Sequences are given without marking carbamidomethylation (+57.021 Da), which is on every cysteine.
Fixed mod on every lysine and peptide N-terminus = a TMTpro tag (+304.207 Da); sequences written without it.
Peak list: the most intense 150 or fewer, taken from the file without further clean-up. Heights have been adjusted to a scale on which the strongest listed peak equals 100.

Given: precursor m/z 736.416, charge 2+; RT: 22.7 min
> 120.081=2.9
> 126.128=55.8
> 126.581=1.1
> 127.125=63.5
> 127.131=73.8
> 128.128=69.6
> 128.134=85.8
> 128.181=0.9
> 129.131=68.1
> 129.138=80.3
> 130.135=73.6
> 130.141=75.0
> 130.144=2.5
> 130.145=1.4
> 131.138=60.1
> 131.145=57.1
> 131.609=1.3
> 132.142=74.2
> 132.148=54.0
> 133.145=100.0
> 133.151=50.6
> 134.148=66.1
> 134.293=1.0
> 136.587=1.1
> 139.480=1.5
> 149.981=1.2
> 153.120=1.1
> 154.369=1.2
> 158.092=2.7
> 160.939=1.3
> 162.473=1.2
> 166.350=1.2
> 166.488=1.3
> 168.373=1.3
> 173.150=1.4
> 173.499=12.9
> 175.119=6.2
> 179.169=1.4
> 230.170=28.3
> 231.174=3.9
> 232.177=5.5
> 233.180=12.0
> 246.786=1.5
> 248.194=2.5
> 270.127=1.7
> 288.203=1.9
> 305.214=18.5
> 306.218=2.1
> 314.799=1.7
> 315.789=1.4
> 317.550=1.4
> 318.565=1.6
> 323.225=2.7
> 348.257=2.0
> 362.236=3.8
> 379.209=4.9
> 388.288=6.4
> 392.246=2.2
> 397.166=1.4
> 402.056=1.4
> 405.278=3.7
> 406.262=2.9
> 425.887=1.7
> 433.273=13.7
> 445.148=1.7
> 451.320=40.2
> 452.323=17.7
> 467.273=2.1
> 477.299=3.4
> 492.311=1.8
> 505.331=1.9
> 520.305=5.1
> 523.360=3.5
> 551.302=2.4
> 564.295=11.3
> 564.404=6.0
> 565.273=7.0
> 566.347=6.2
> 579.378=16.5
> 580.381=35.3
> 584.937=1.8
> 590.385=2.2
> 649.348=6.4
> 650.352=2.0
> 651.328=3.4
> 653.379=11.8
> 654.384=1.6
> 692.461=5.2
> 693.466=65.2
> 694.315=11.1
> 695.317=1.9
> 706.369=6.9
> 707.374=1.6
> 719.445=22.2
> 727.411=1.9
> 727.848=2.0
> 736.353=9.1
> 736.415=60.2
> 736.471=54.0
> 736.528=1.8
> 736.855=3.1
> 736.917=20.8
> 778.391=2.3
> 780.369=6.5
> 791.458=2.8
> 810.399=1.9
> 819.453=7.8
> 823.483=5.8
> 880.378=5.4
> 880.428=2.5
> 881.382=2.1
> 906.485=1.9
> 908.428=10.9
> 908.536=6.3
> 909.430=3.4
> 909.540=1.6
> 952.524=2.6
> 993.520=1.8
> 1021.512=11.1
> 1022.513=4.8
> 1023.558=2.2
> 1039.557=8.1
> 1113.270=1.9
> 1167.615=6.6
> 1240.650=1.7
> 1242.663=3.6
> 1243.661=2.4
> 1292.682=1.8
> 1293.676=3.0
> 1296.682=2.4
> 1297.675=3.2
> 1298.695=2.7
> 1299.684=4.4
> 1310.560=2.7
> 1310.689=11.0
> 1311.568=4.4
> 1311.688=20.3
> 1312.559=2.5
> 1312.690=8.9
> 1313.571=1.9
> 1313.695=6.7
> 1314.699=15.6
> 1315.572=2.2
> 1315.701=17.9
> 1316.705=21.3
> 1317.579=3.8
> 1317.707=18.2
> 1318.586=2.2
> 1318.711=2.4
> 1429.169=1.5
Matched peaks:
* 451.320 = y1
* 566.347 = y2
* 653.379 = y3
* 823.483 = y5
* 952.524 = y6
* 1039.557 = y7
* 433.273 = b1
* 520.305 = b2
* 649.348 = b3
* 706.369 = b4
* 819.453 = b5
* 906.485 = b6
* 1021.512 = b7
* 405.278 = a1
* 492.311 = a2
* 791.458 = a5
* 993.520 = a7
* 727.411 = prec-H2O++
* 736.415 = prec++
* 305.214 = cleaved tag
* 126.128 = tag reporter
* 127.125 = tag reporter
* 127.131 = tag reporter
* 128.128 = tag reporter
* 128.134 = tag reporter
* 129.131 = tag reporter
* 129.138 = tag reporter
* 130.135 = tag reporter
* 130.141 = tag reporter
* 130.144 = tag reporter
* 130.145 = tag reporter
* 131.138 = tag reporter
* 131.145 = tag reporter
* 132.142 = tag reporter
* 132.148 = tag reporter
* 133.145 = tag reporter
* 133.151 = tag reporter
* 134.148 = tag reporter
* 306.218 = cleaved tag M+1
* 452.323 = y1 M+1
* 650.352 = b3 M+1
* 654.384 = y3 M+1
* 707.374 = b4 M+1
* 1022.513 = b7 M+1
Possible identities: {"QSEGLSDK": "confident"}
Modified residues: only the fixed ones; Chemical formula: C50[13C]14H108N12[15N]4O22; Bond coverage: 7 of 7; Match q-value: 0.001; Protein: Erlin-2 (Erlin2, B5DEH2); Residues: 315-322; Organism: Rattus norvegicus; Observed mass: 1470.817 Da

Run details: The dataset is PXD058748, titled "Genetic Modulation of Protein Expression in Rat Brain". This sample is of Rattus norvegicus origin. Enzyme used for proteolysis: trypsin. Spectra were acquired by HCD fragmentation; the instrument was Orbitrap Fusion.